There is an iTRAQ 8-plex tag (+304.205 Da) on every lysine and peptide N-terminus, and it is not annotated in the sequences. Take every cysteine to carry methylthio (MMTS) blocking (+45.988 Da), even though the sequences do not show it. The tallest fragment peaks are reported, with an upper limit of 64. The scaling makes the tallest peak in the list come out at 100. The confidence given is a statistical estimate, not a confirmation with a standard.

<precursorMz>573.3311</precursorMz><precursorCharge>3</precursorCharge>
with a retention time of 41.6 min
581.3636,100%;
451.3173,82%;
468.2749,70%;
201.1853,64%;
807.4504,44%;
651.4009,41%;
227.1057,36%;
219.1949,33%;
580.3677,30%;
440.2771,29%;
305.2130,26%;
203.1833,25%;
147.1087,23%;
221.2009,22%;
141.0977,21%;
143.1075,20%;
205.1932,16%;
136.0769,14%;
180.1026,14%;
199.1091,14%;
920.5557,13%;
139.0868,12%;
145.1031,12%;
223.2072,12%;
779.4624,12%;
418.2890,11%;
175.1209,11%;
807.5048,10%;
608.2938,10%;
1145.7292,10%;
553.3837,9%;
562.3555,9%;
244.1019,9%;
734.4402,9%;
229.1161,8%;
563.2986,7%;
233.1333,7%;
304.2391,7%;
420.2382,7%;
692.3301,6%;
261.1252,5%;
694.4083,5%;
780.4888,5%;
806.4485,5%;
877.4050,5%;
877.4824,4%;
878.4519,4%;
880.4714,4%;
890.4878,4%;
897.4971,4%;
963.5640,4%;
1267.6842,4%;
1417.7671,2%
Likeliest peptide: YLPELM[Oxidation]AEK
Chance of being right: 90%
Modified residues: oxidation on M6 | Formula: C64[13C]14H128N16[15N]2O22S | Intensity explained: 54% | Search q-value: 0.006
Marked peaks: [(136.0769, "imm. Y"), (199.1091, "int. PE-CO"), (227.1057, "int. PE"), (305.2130, "cleaved tag"), (440.2771, "a1"), (451.3173, "y1"), (468.2749, "b1"), (562.3555, "y2-H2O"), (580.3677, "y2"), (581.3636, "b2"), (651.4009, "y3"), (734.4402, "y4-CH4SO"), (779.4624, "a4"), (807.4504, "b4"), (920.5557, "b5")]

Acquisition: Biological source: Homo sapiens. Digested with trypsin. Instrument: TripleTOF 5600.